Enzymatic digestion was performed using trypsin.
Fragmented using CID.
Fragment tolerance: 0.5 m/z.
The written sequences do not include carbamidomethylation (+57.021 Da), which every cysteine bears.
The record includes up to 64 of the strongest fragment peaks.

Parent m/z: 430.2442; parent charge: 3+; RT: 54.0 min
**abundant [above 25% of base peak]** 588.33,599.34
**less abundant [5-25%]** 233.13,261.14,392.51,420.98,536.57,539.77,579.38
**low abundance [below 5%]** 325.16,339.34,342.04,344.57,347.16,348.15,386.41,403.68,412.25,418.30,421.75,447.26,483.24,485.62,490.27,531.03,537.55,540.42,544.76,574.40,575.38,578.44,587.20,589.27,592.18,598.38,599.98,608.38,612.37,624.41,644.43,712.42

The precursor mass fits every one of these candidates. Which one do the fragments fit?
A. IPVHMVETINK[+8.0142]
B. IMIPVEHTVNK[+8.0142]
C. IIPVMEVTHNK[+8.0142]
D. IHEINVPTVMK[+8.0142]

A, sequence IPVHMVETINK[+8.0142]. Matching b and y ions: 10 for A, 1 for B, 2 for C and 2 for D.

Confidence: very strong, 99%
Assigned peaks:
| m/z | ion |
|---|---|
| 392.51 | y10+++ |
| 483.24 | y4 |
| 490.27 | y8++ |
| 539.77 | y9++ |
| 588.33 | y10++ |
| 612.37 | y5 |